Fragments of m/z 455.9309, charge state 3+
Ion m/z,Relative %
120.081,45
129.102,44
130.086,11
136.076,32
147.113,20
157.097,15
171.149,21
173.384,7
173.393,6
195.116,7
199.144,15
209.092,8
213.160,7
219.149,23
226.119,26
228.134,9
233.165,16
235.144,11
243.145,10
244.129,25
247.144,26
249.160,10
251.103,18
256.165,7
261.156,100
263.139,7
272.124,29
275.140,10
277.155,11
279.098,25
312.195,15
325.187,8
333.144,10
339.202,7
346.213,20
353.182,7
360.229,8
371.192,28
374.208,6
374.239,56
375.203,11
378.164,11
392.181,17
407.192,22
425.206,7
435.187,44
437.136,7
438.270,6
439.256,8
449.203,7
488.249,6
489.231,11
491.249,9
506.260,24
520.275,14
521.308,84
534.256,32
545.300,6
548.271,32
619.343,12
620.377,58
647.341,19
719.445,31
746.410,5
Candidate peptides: {"VGVDYIVVFLNK": 0.99}
Modified residues: none
Molecular formula: C66H104N14O17
Monoisotopic mass: 1364.7704 Da
Cleavages seen: 10 of 11
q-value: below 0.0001
Precursor neutral mass: 1364.771 Da
Order not fixed by the main ion series: V1-G2
Fragment matches:
120.081	imm(F)
129.102	a2
130.086	y1-NH3
136.076	imm(Y)
147.113	y1
157.097	b2
171.149	VV-CO internal
199.144	VV internal
213.160	IV internal
219.149	VF-CO internal
228.134	LN internal
243.145	y2-H2O
244.129	y2-NH3
247.144	VF internal
249.160	YI-CO internal
251.103	DY-CO internal
256.165	b3
261.156	y2
272.124	GVD internal
277.155	YI internal
279.098	DY internal
346.213	VVF internal
353.182	b4-H2O
360.229	y6^2
371.192	b4
374.239	y3
375.203	FLN internal
378.164	VDY internal
392.181	DYI internal
435.187	GVDY internal
491.249	VDYI internal
506.260	a5
521.308	y4
534.256	b5
619.343	a6
620.377	y5
647.341	b6
719.445	y6
746.410	b7

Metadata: Label-free metaproteomics of stool microbes from healthy volunteers and ulcerative colitis patients, run in parallel with 16S rRNA sequencing, to find proteins differing between the groups. A subset of samples was also enriched with a biotinylated fluorophosphonate probe to profile active serine hydrolases. Sample details: organism: human gut microbiota; material: fecal microbes (stool). Cleaved with trypsin. Run on Orbitrap Fusion, fragmented with HCD.